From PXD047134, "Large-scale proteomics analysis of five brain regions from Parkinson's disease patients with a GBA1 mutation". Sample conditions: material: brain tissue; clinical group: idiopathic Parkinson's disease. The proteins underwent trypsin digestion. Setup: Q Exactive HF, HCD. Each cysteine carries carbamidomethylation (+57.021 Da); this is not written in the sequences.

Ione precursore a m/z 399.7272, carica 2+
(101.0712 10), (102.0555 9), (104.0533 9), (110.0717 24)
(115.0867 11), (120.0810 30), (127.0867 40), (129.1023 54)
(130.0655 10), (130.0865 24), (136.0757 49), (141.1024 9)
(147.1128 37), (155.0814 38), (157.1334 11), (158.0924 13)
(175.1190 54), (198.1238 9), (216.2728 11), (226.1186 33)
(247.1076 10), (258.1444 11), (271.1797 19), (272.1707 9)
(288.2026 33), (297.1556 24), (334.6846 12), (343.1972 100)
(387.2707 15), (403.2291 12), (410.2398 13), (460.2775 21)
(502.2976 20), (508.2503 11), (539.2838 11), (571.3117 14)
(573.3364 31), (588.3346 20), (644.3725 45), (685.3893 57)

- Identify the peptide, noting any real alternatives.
    GPAADVIR - 0.99

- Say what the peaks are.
  - a2+, 127.0867
- b2+, 155.0814
- y1-NH3+, 158.0924
- y1+, 175.1190
- a3+, 198.1238
- b3+, 226.1186
- y2-NH3+, 271.1797
- y2+, 288.2026
- b4+, 297.1556
- y3+, 387.2707
- y4+, 502.2976
- y5+, 573.3364
- y6+, 644.3725

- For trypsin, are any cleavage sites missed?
  Zero.